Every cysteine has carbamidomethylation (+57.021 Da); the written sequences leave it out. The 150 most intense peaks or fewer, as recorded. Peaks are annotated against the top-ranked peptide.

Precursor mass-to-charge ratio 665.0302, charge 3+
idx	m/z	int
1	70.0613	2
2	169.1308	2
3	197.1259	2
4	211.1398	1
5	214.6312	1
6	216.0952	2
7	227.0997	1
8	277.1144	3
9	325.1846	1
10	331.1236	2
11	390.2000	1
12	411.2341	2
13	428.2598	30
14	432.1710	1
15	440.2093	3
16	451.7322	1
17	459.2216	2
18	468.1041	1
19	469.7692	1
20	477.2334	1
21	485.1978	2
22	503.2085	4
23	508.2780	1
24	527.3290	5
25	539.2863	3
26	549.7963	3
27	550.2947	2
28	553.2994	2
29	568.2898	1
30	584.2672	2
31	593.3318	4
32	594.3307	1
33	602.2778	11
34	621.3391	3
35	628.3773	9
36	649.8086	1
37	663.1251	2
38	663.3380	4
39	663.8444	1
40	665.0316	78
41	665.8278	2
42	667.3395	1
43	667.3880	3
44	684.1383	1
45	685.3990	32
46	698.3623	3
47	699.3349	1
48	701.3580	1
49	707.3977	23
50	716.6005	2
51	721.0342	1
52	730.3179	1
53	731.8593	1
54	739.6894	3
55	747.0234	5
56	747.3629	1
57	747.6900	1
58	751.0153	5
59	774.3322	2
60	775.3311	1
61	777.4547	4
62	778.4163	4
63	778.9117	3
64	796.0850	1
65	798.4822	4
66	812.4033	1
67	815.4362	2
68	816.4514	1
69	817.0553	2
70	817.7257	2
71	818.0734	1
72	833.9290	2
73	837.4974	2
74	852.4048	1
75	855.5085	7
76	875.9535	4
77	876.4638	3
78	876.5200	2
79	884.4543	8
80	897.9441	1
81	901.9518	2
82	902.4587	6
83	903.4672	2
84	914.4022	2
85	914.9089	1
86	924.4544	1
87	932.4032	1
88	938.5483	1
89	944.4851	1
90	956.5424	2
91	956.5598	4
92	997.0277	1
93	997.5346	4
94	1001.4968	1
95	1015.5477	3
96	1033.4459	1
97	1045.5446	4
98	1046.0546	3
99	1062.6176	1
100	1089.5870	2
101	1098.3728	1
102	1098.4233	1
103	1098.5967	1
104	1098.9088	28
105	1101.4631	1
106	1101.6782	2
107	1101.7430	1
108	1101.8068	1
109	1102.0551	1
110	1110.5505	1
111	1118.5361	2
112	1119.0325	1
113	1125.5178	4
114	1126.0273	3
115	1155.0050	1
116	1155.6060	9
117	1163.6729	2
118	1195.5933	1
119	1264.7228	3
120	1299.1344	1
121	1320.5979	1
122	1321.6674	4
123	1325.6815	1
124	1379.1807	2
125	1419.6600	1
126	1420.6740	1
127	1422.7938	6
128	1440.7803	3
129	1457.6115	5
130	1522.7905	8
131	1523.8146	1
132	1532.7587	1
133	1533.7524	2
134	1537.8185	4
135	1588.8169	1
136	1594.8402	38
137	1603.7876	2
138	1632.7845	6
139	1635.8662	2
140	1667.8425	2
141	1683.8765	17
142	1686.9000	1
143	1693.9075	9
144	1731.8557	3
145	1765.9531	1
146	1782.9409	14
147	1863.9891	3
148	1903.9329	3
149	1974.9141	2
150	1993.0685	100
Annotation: none made
Best hit: not identified
Measured neutral mass: 1992.069 Da

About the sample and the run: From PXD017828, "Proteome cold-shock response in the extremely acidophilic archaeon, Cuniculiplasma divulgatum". Species of origin: Cuniculiplasma divulgatum. Sample conditions: strain: S5 (JCM 30642T); material: cells; medium: modified DSMZ medium 88. Enzyme: trypsin.